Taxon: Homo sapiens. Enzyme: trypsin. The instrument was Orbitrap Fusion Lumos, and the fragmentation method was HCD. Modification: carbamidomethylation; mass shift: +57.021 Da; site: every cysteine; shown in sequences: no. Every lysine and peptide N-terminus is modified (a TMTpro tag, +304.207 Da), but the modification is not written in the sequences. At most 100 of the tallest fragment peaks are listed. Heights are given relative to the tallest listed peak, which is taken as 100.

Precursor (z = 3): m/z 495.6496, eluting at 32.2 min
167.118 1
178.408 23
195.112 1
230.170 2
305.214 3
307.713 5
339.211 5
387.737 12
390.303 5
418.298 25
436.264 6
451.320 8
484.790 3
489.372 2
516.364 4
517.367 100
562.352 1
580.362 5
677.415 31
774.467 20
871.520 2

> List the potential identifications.
IVPPPPEK - 99%

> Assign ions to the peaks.
451.320	y1
580.362	y2
677.415	y3
339.211	y3++
774.467	y4
387.737	y4++
871.520	y5
436.264	y5++
484.790	y6++
418.298	b1
517.367	b2
562.352	y2-H2O
390.303	a1
489.372	a2
167.118	int. PP-CO
195.112	int. PP
305.214	tag ion

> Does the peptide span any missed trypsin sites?
None present.

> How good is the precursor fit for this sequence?
Error in ppm: +0.7 (calculated m/z 495.6493).